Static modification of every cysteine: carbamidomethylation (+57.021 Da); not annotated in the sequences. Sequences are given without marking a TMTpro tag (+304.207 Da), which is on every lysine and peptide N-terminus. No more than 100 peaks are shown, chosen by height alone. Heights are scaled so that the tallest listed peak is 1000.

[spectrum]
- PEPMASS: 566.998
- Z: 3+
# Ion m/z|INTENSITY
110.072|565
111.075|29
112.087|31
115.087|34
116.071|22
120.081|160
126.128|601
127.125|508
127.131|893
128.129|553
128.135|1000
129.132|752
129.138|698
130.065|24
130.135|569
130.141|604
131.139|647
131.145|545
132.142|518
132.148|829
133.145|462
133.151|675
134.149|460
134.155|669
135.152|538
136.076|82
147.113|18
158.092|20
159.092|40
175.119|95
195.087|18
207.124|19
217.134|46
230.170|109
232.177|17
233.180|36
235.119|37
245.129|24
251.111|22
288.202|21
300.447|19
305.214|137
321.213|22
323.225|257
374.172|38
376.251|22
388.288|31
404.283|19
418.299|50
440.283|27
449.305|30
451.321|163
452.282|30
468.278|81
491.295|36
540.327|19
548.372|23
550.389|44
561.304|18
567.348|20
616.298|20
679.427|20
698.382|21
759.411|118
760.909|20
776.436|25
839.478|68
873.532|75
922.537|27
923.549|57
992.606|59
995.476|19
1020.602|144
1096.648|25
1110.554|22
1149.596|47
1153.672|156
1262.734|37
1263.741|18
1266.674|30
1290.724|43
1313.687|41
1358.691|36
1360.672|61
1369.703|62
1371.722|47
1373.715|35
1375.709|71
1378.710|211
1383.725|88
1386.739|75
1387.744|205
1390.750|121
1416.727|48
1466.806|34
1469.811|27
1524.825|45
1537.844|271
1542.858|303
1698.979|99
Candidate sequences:
1. WERPFEVK - 0.90
PTMs: only the fixed ones | Elemental formula: C68[13C]14H125N15[15N]4O19 | Calculated monoisotopic mass: 1697.9750 Da | Explained intensity: 74% | Bond coverage: 6 of 7 | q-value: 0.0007 | Protein: Alpha-1-antitrypsin (SERPINA1, P01009) | Measured neutral mass: 1697.972 Da
Identified fragments: {"128.135": "reporter", "127.131": "reporter", "132.148": "reporter", "129.132": "reporter", "129.138": "reporter", "133.151": "reporter", "134.155": "reporter", "131.139": "reporter", "130.141": "reporter", "126.128": "reporter", "130.135": "reporter", "128.129": "reporter", "131.145": "reporter", "135.152": "reporter", "132.142": "reporter", "127.125": "reporter", "133.145": "reporter", "134.149": "reporter", "451.321": "y1+", "120.081": "immonium F", "305.214": "intact tag", "759.411": "b3-NH3+", "1698.979": "precursor+", "923.549": "y5+", "1149.596": "b6+", "550.389": "y2+", "159.092": "immonium W", "491.295": "b1+", "112.087": "immonium R-NH3", "776.436": "b3+", "679.427": "y3+", "540.327": "y6++"}

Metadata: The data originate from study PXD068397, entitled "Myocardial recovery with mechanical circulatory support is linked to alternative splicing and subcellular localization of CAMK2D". The biological source of the sample is Homo sapiens. The study seeks molecular signatures of myocardial recovery (reverse remodeling) after left ventricular assist device support in heart failure. Paired pre- and post-LVAD myocardial samples from responders and non-responders, plus non-failing control hearts, were profiled by RNA-seq and TMT proteomics and phosphoproteomics, with follow-up in rodent cardiomyocytes and engineered heart tissues. Protease: trypsin. MS instrument: Q Exactive HF-X. These are deconvoluted peaks, so an ion of higher charge, the precursor included, can appear at its 1+ m/z.